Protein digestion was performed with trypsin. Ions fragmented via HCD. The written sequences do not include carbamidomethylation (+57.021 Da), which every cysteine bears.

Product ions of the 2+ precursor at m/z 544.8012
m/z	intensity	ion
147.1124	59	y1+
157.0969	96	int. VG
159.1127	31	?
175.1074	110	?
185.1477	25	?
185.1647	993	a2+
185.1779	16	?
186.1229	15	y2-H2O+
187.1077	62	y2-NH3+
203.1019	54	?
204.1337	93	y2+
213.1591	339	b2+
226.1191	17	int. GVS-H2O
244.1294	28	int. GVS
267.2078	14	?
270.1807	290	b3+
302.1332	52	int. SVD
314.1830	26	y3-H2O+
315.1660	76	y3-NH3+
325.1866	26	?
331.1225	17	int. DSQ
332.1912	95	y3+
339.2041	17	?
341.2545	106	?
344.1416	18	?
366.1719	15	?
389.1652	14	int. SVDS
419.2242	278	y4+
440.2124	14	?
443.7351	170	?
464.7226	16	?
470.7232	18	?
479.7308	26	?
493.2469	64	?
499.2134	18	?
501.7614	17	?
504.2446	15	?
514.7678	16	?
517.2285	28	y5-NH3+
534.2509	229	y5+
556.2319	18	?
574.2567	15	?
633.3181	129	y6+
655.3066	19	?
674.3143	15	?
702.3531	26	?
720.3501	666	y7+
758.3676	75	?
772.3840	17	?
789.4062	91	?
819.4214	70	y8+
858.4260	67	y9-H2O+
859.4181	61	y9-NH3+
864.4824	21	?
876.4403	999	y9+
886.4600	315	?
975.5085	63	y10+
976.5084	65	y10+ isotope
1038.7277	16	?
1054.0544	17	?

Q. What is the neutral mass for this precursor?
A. 1087.588 Da; that is (m/z − 1.00728) times 2.

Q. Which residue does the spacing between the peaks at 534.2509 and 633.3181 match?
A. The match is valine (V): gap 99.0672, residue mass 99.0684.

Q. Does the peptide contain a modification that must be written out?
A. Negative.

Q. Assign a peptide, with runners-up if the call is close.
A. LVGVSVDSQGK
Reliability: 0.99